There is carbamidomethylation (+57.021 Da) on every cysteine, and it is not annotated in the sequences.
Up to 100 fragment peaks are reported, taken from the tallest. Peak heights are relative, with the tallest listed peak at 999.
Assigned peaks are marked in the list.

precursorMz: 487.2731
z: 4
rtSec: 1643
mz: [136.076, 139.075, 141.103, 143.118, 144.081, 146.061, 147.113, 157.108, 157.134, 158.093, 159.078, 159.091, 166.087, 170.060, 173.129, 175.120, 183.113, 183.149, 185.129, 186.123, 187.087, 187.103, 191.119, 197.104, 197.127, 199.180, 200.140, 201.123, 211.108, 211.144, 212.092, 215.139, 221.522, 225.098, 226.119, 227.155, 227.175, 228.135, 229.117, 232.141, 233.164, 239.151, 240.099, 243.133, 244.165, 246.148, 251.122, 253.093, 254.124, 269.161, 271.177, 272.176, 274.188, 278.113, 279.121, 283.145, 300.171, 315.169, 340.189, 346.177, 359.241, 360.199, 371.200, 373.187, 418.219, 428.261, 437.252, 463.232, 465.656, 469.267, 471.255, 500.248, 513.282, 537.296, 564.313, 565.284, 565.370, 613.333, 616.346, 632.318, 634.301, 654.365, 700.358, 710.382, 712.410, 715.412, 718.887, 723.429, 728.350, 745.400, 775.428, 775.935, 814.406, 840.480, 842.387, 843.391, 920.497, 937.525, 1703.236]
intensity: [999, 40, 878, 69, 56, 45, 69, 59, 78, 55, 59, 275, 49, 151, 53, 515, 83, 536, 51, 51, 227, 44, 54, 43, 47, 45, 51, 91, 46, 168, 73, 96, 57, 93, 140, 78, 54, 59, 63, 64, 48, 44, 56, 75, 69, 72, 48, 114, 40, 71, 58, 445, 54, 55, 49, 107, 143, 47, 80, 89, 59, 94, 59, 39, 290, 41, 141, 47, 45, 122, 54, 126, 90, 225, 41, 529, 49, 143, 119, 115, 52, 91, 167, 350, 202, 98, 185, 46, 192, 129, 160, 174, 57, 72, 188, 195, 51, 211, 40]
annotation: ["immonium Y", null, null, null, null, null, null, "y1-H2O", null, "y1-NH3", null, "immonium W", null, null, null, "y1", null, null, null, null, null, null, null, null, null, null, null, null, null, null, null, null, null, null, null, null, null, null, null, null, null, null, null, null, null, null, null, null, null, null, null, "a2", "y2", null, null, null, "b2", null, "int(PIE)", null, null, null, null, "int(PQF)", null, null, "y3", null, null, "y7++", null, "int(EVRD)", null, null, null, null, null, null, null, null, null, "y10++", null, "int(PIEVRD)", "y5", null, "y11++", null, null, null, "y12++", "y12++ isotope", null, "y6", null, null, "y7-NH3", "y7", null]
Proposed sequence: LWPIEVRDPQFKYVR
Confidence in the match: 0.99
Alternative assignments: none in contention
PTMs: none
Formula: C93H140N24O22
Precursor mass error: +3.0 ppm
Intensity explained: 36%
Bond coverage: 10 of 14
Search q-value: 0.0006
From protein: Lipoprotein LPP20-like domain-containing protein (NITMOv2_3175, A0A0K2GFE9)
Protein positions: 278-292

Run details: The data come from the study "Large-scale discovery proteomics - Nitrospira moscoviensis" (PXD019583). Source organism: Nitrospira moscoviensis. Sample details: strain: M-1; genome: NZ_CP011801.1; material: cells; medium: NOB mineral salts medium with nitrite; setting: membrane bioreactor, steady state; extract: membrane protein fraction (DDM solubilised). Enzyme: trypsin. Source instrument: Q Exactive.